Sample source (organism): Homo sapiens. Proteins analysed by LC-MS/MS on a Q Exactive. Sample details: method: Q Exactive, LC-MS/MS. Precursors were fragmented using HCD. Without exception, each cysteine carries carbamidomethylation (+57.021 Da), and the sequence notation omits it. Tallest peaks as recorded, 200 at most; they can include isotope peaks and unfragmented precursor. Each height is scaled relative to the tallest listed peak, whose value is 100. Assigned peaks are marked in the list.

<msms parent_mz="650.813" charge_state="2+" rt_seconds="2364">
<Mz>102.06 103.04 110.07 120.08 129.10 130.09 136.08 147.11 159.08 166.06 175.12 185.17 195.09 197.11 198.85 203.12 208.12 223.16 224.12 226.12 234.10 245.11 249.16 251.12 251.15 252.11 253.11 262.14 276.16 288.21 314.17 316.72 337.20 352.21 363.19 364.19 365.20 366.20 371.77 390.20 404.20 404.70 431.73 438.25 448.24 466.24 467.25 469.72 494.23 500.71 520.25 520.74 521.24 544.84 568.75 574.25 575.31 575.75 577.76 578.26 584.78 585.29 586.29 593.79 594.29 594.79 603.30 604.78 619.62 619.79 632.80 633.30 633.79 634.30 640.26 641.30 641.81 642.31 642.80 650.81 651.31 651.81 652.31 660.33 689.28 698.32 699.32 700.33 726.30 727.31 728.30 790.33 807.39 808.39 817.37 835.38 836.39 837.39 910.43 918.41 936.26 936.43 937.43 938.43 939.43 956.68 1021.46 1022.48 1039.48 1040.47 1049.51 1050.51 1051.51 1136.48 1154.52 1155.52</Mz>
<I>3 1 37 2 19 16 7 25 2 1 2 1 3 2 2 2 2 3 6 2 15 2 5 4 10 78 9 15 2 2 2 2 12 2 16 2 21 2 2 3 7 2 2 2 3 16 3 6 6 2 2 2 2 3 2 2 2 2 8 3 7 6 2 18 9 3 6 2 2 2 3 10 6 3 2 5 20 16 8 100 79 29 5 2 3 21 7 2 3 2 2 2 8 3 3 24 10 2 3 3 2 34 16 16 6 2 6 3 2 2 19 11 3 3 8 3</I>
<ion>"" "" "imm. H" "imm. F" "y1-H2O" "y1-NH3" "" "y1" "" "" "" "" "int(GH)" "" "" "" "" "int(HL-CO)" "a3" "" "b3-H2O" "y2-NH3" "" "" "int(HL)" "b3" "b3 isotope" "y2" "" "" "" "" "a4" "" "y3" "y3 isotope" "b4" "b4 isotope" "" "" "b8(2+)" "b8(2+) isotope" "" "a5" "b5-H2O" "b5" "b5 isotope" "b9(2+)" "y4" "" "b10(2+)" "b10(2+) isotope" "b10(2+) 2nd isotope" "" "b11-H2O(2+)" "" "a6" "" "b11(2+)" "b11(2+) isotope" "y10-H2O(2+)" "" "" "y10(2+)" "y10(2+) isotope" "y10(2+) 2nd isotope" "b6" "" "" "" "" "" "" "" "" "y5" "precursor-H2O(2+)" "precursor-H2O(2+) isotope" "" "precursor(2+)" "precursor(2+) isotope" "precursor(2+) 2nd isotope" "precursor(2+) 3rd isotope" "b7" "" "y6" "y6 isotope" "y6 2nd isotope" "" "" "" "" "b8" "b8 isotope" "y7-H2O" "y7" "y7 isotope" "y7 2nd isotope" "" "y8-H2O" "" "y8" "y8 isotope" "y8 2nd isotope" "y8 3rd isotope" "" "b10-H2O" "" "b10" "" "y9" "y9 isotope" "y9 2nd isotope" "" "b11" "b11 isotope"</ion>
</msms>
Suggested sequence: GGHLTHGFMTDK
Estimated probability: 99%
Molecular formula: C56H85N17O17S
Matched intensity: 87%
Residues whose order the peaks leave open: none